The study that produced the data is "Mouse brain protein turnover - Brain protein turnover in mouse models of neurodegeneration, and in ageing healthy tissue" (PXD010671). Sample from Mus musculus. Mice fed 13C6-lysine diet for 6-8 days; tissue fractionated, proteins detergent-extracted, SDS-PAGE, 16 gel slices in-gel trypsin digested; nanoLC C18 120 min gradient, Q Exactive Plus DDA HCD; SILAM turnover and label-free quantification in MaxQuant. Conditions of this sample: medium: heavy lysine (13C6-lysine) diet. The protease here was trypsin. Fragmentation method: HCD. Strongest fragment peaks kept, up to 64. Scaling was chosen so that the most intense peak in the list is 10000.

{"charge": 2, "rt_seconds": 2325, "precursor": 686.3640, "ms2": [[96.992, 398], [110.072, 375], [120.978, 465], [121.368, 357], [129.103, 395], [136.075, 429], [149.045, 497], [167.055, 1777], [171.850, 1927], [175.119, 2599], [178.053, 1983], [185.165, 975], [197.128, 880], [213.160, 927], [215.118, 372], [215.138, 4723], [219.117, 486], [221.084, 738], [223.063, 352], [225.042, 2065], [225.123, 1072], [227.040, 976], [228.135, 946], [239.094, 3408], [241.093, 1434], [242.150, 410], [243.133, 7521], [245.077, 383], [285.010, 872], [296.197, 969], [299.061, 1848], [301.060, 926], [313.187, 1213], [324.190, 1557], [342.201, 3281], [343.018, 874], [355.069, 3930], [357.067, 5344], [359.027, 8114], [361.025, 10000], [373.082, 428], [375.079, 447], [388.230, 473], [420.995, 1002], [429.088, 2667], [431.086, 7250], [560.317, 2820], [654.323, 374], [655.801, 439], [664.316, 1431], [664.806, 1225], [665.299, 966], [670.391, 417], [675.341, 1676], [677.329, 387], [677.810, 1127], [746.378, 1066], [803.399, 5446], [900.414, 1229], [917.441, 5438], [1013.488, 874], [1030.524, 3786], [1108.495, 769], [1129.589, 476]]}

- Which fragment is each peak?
  - y1, 175.12
- y3, 388.23
- y5, 560.32
- y6, 675.34
- y7, 746.38
- y8, 803.40
- y9, 917.44
- y10, 1030.52
- y11, 1129.59
- b2, 243.13
- b3, 342.20
- y9-NH3, 900.41
- b2-H2O, 225.12
- b3-H2O, 324.19
- a2, 215.14

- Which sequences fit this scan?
  ELVLNGADTAVNR
ID confidence: near certain

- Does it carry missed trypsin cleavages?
  No missed cleavages.

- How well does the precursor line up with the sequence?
  Using the theoretical m/z of 686.3650, one obtains an error of -1.4 ppm.

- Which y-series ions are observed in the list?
  y1, y3, y5, y6, y7, y8, y9, y10 and y11.

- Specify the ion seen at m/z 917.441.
  m/z: 917.441 | Ion: y9 | Description: the last 9 residues (NGADTAVNR), charge 1+